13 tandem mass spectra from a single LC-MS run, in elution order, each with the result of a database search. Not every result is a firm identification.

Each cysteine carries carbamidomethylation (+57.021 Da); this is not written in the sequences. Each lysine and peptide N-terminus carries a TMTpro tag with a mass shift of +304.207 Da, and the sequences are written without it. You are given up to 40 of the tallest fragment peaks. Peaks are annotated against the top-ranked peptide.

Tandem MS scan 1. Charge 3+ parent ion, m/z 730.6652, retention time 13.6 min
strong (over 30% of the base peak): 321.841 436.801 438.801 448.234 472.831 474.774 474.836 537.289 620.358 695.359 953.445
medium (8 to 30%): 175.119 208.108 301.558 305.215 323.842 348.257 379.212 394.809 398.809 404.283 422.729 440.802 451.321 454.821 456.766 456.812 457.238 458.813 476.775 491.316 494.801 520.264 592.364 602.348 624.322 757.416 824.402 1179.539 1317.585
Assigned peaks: 175.12 y1 | 537.29 y4 | 624.32 y5 | 695.36 y6 | 824.40 y7 | 953.45 y8 | 1179.54 y10 | 404.28 b1 | 491.32 b2 | 620.36 b3 | 757.42 b4 | 379.21 b4 2+ | 422.73 b5 2+ | 520.26 y4-NH3 | 602.35 b3-H2O | 457.24 b6-H3PO4 2+ | 592.36 a3 | 305.22 tag ion
Top candidate: VSEHSS(ph)PEEEASPHQR
Confidence in the match: fairly high
Other contenders: VSEHS(ph)SPEEEASPHQR - very low
Modified residues: phosphorylation on S6; Explained intensity: 47%; Protein match: Protein phosphatase 1 regulatory subunit 1B (Ppp1r1b, Q60829)

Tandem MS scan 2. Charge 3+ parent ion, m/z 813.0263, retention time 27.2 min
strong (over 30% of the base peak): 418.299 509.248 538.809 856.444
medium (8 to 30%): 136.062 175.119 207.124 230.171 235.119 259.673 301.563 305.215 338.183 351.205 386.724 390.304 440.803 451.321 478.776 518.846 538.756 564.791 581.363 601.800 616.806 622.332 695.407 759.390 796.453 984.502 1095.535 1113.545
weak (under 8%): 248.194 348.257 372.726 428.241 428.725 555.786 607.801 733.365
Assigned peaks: 175.12 y1 | 338.18 y2 | 509.25 y4 | 622.33 y5 | 759.39 y6 | 856.44 y7 | 428.73 y7 2+ | 984.50 y8 | 1113.55 y9 | 259.67 b2 2+ | 1095.54 y9-H2O | 351.21 b4-H3PO4 2+ | 386.72 b5-H3PO4 2+ | 305.22 tag ion
Top candidate: GRNS(ph)ATS(ph)ADEQPHIGNYR
Confidence in the match: medium
Other contenders: GRNS(ph)AT(ph)SADEQPHIGNYR - very low
Protein match: Serine/threonine-protein kinase MARK2 (Mark2, Q05512)

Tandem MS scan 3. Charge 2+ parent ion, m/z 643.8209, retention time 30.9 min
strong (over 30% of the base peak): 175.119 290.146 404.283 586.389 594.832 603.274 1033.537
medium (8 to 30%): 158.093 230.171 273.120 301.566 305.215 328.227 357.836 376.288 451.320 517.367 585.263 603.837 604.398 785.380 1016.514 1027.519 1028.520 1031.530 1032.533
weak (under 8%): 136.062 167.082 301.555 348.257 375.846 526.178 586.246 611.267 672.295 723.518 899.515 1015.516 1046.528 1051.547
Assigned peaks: 175.12 y1 | 290.15 y2 | 603.27 y5 | 404.28 b1 | 517.37 b2 | 158.09 y1-NH3 | 273.12 y2-NH3 | 585.26 y5-H2O | 586.25 y5-NH3 | 672.30 y6-H3PO4 | 785.38 y7-H3PO4 | 586.39 b3-H3PO4 | 899.52 b6-H3PO4 | 376.29 a1 | 594.83 precursor-H3PO4 2+ | 305.22 tag ion
Top candidate: VIS(ph)PSEDR
Confidence in the match: high
Other contenders: -
Modified residues: phosphorylation on S3; Explained intensity: 61%; Protein match: Protein kinase C alpha type (Prkca, P20444)

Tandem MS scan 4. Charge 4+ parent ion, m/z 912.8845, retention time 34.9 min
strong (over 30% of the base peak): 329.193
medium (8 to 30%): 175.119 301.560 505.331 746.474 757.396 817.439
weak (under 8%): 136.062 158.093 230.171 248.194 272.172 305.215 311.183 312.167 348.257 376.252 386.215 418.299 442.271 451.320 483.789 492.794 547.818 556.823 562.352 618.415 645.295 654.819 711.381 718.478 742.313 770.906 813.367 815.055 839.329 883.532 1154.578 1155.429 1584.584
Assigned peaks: 175.12 y1 | 329.19 y3 | 645.30 y7 | 418.30 b1 | 505.33 b2 | 618.42 b3 | 746.47 b4 | 883.53 b5 | 442.27 b5 2+ | 492.79 b6 2+ | 556.82 b7 2+ | 770.91 b11 2+ | 158.09 y1-NH3 | 311.18 y3-H2O | 312.17 y3-NH3 | 742.31 y8-H2O | 483.79 b6-H2O 2+ | 547.82 b7-H2O 2+ | 718.48 a4 | 305.22 tag ion
Top candidate: LSLQHTQQNADGQEDGES(ph)ERNS(ph)DGSGDPGR
Confidence in the match: low
Other contenders: LSLQHT(ph)QQNADGQEDGESERNS(ph)DGSGDPGR - very low; LSLQHTQQNADGQEDGESERNS(ph)DGS(ph)GDPGR - very low; LSLQHT(ph)QQNADGQEDGES(ph)ERNSDGSGDPGR - very low
Protein match: Carboxyl-terminal PDZ ligand of neuronal nitric oxide synthase protein (Nos1ap, Q9D3A8)

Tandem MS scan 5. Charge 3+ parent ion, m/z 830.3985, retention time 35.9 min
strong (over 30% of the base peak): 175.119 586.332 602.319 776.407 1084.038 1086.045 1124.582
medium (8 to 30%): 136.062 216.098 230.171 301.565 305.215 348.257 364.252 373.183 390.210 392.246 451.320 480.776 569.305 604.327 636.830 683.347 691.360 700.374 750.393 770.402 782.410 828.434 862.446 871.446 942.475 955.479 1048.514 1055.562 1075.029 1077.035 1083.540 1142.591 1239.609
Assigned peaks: 175.12 y1 | 390.21 y3 | 586.33 y5 | 700.37 y6 | 828.43 y7 | 942.48 y8 | 1055.56 y9 | 392.25 b1 | 373.18 y3-NH3 | 569.31 y5-NH3 | 683.35 y6-NH3 | 1124.58 y10-H3PO4 | 1239.61 y11-H3PO4 | 862.45 y15-H3PO4 2+ | 604.33 b3-CH4SO | 691.36 b4-CH4SO | 364.25 a1 | 305.22 tag ion
Top candidate: SM(ox)ESLRQDS(ph)LNQNPVSQR
Confidence in the match: low
Other contenders: SM(ox)ES(ph)LRQDSLNQNPVSQR - very low; S(ph)M(ox)ESLRQDSLNQNPVSQR - very low
Protein match: Glutamate receptor ionotropic, NMDA 2A (Grin2a, P35436)

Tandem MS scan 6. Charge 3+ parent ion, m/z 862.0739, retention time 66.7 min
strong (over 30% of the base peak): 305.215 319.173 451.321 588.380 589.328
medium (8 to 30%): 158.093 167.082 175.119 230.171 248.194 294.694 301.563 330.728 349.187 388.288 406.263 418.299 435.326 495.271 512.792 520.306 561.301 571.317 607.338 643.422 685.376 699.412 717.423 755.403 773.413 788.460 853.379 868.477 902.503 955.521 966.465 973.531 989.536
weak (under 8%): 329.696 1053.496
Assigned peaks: 451.32 y1 | 588.38 y2 | 294.69 y2 2+ | 717.42 y3 | 788.46 y4 | 902.50 y5 | 989.54 y6 | 495.27 y6 2+ | 406.26 b1 | 520.31 b2 | 699.41 y3-H2O | 589.33 b3-H3PO4 | 773.41 b5-H3PO4 | 853.38 b5-H2O | 966.47 b6-H2O | 973.53 b7-H3PO4 | 1053.50 b7-H2O | 305.22 tag ion
Top candidate: TNS(ph)PSISPS(ph)M(ox)LSNAEHK
Confidence in the match: low
Other contenders: TNS(ph)PSIS(ph)PSM(ox)LSNAEHK - very low; TNSPS(ph)ISPS(ph)M(ox)LSNAEHK - very low; TNSPS(ph)IS(ph)PSM(ox)LSNAEHK - very low
Protein match: Ataxin-2 (Atxn2, O70305)

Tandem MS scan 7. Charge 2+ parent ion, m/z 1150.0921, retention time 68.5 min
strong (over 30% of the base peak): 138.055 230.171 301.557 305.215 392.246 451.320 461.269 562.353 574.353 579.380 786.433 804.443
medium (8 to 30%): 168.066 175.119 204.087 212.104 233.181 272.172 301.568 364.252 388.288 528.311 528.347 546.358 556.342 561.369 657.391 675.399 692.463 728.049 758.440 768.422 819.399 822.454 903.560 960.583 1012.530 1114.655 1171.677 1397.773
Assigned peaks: 451.32 y1 | 579.38 y2 | 692.46 y3 | 903.56 y5 | 960.58 y6 | 1114.66 y8 | 1171.68 y9 | 1397.77 y11 | 392.25 b1 | 561.37 y2-H2O | 562.35 y2-NH3 | 461.27 b2-H3PO4 | 574.35 b3-H3PO4 | 675.40 b4-H3PO4 | 804.44 b5-H3PO4 | 364.25 a1 | 212.10 int. PN | 305.22 tag ion
Top candidate: SS(ph)ITEPEGPGGPNIQK
Confidence in the match: low
Other contenders: SSIT(ph)EPEGPGGPNIQK - very low
Protein match: Apoptosis-stimulating of p53 protein 1 (Ppp1r13b, Q62415)

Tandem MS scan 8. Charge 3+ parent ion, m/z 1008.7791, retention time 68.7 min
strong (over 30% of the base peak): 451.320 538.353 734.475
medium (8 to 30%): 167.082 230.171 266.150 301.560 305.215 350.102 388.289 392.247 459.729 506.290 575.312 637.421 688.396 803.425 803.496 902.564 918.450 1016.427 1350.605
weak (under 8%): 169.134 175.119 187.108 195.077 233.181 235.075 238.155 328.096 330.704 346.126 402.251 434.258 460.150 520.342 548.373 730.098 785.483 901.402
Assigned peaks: 451.32 y1 | 538.35 y2 | 637.42 y3 | 734.48 y4 | 392.25 b1 | 506.29 b2 | 901.40 b5 | 1016.43 b6 | 520.34 y2-H2O | 803.50 y5-H3PO4 | 402.25 y5-H3PO4 2+ | 902.56 y6-H3PO4 | 575.31 b3-H3PO4 | 688.40 b4-H3PO4 | 803.43 b5-H3PO4 | 918.45 b6-H3PO4 | 1350.61 b10-H3PO4 | 187.11 int. VS | 235.08 int. SM(ox) | 346.13 int. TED | 350.10 int. SM(ox)D | 305.22 tag ion
Top candidate: SNS(ph)LDDSTEDVQSM(ox)DVS(ph)PVSK
Confidence in the match: high
Other contenders: -
Modified residues: phosphorylation on S3, oxidation on M14 and phosphorylation on S17; Explained intensity: 71%; Protein match: MAP7 domain-containing protein 2 (Map7d2, A2AG50)

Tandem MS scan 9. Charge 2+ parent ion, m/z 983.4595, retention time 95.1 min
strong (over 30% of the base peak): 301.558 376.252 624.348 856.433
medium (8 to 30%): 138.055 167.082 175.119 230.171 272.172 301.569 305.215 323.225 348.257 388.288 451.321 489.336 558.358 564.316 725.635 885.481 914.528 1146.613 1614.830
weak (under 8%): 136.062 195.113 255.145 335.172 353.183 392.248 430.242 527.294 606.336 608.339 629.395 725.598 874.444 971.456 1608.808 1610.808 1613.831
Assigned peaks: 175.12 y1 | 272.17 y2 | 430.24 y4 | 527.29 y5 | 624.35 y6 | 376.25 b1 | 489.34 b2 | 255.15 y2-NH3 | 606.34 y6-H2O | 856.43 y8-H3PO4 | 971.46 y9-H3PO4 | 558.36 b3-H3PO4 | 629.40 b4-H3PO4 | 914.53 b7-H3PO4 | 348.26 a1 | 195.11 int. PP | 353.18 int. PPSA | 305.22 tag ion
Top candidate: ALS(ph)AGLDYS(ph)PPSAPR
Confidence in the match: high
Other contenders: -
Modified residues: phosphorylation on S3 and phosphorylation on S9; Explained intensity: 57%; Protein match: Ataxin-1 (Atxn1, P54254)

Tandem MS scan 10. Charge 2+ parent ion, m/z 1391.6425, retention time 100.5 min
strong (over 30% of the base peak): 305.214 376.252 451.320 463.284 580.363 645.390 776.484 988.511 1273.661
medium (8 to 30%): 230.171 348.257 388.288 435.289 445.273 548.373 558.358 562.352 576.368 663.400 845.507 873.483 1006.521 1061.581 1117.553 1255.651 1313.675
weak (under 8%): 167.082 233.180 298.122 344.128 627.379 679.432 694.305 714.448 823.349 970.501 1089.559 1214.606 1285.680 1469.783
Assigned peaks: 451.32 y1 | 580.36 y2 | 679.43 y3 | 776.48 y4 | 376.25 b1 | 463.28 b2 | 576.37 b3 | 562.35 y2-H2O | 845.51 y5-H3PO4 | 1061.58 y7-H3PO4 | 1273.66 y9-H3PO4 | 1469.78 y11-H3PO4 | 445.27 b2-H2O | 558.36 b3-H2O | 645.39 b4-H3PO4 | 873.48 b6-H3PO4 | 988.51 b7-H3PO4 | 1117.55 b8-H3PO4 | 1214.61 b9-H3PO4 | 1313.68 b10-H3PO4 | 348.26 a1 | 435.29 a2 | 548.37 a3 | 344.13 int. PMD | 305.21 tag ion
Top candidate: ASLS(ph)PMDEPVPDSES(ph)PVEK
Confidence in the match: high
Other contenders: -
Modified residues: phosphorylation on S4 and phosphorylation on S15; Explained intensity: 86%; Protein match: Microtubule-associated protein 1B (Map1b, P14873)

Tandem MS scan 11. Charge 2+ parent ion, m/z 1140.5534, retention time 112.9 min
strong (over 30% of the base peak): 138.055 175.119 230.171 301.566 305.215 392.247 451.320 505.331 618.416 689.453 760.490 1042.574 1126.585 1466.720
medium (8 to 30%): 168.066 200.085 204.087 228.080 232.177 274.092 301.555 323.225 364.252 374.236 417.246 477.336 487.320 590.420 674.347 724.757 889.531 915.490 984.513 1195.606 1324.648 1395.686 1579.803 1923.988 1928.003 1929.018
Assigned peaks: 175.12 y1 | 417.25 y3 | 674.35 y6 | 915.49 y8 | 392.25 b1 | 505.33 b2 | 618.42 b3 | 689.45 b4 | 760.49 b5 | 889.53 b6 | 984.51 y9-H3PO4 | 1126.59 y11-H3PO4 | 487.32 b2-H2O | 364.25 a1 | 477.34 a2 | 590.42 a3 | 305.22 tag ion
Top candidate: SLLAAES(ph)AAS(ph)LQGAELER
Confidence in the match: high
Other contenders: -
Modified residues: phosphorylation on S7 and phosphorylation on S10; Explained intensity: 53%; Protein match: Proton myo-inositol cotransporter (Slc2a13, Q3UHK1)

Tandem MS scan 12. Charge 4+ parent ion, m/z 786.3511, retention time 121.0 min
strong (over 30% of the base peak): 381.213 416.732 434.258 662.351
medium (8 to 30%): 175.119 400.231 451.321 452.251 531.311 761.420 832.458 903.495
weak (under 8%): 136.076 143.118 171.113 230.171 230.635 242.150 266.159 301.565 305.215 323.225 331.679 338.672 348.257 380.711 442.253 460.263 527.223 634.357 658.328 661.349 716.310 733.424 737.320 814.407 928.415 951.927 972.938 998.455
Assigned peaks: 175.12 y1 | 460.26 y3 | 230.64 y3 2+ | 338.67 y5 2+ | 434.26 b1 | 531.31 b2 | 662.35 b3 | 761.42 b4 | 832.46 b5 | 903.50 b6 | 442.25 y3-H2O | 658.33 y5-H2O | 634.36 a3 | 733.42 a4 | 143.12 int. VA-CO | 171.11 int. VA | 242.15 int. VAA | 305.22 tag ion
Top candidate: EPMVAAVAALTDARDS(ph)DS(ph)SDTDERR
Confidence in the match: very low
Other contenders: EPMVAAVAALTDARDS(ph)DSS(ph)DTDERR - very low; EPMVAAVAALTDARDSDS(ph)S(ph)DTDERR - very low; EPMVAAVAALT(ph)DARDS(ph)DSSDTDERR - very low

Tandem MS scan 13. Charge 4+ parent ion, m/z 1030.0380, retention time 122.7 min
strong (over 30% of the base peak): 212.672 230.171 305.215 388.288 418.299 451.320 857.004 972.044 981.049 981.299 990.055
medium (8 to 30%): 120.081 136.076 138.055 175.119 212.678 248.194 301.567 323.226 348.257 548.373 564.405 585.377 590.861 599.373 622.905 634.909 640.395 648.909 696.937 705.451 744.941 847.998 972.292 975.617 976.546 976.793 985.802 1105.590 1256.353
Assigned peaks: 451.32 y1 | 564.41 y2 | 975.62 y6 | 622.91 y8 2+ | 744.94 y10 2+ | 972.04 y14 2+ | 599.37 b8 2+ | 648.91 b9 2+ | 705.45 b10 2+ | 857.00 b13 2+ | 590.86 b8-NH3 2+ | 640.40 b9-NH3 2+ | 696.94 b10-NH3 2+ | 848.00 b13-H2O 2+ | 305.22 tag ion
Top candidate: RRPTPATLVLTSDQS(ph)S(ph)PEIDEDRIPNSLLK
Confidence in the match: low
Other contenders: RRPTPATLVLTS(ph)DQSS(ph)PEIDEDRIPNSLLK - very low; RRPTPATLVLT(ph)SDQSS(ph)PEIDEDRIPNSLLK - very low
Protein match: Protein phosphatase 1 regulatory subunit 1A (Ppp1r1a, Q9ERT9)

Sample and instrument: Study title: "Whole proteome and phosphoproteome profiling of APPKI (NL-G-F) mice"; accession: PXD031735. The material is from Mus musculus. Recorded for this sample: material: brain. The peptides result from digestion with trypsin. Acquired on Q Exactive HF with HCD.